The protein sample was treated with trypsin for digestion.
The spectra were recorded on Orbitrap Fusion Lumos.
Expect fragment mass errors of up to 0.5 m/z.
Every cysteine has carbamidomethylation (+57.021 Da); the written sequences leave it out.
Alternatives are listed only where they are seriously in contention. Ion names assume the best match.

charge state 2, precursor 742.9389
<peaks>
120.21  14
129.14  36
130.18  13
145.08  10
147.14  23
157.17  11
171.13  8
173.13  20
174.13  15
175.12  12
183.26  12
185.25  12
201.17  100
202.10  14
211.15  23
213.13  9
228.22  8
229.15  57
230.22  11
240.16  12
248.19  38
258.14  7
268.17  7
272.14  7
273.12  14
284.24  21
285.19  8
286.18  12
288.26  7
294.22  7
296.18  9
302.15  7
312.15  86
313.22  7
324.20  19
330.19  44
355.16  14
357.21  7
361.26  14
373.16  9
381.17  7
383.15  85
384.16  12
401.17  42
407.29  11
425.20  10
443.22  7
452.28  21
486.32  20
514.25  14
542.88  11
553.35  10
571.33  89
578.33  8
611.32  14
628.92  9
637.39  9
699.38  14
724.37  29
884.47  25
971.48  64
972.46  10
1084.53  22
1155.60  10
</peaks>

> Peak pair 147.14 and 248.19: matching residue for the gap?
Gap: 101.05 | Match: threonine (T) | Residue mass: 101.05

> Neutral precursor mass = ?
In daltons, 1483.863, from (m/z − 1.00728) × 2.

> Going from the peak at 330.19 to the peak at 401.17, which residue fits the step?
The separation is 70.98, consistent with alanine (A) at residue mass 71.04.

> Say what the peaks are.
147.14 (y1), 248.19 (y2), 361.26 (y3), 571.33 (y5), 699.38 (y6), 884.47 (y8), 971.48 (y9), 1084.53 (y10), 542.88 (y10++), 1155.60 (y11), 578.33 (y11++), 628.92 (y12++), 229.15 (b2), 330.19 (b3), 401.17 (b4), 514.25 (b5), 129.14 (y1-H2O), 553.35 (y5-H2O), 211.15 (b2-H2O), 312.15 (b3-H2O), 383.15 (b4-H2O), 201.17 (a2), 302.15 (a3), 373.16 (a4), 486.32 (a5 or y9++), 384.16 (b4-H2O M+1), 972.46 (y9 M+1)

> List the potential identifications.
* DLTAISGQKPLITK (confident)

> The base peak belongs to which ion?
You are looking at a2 at m/z 201.17, which corresponds to the first 2 residues (DL), charge 1+, minus CO.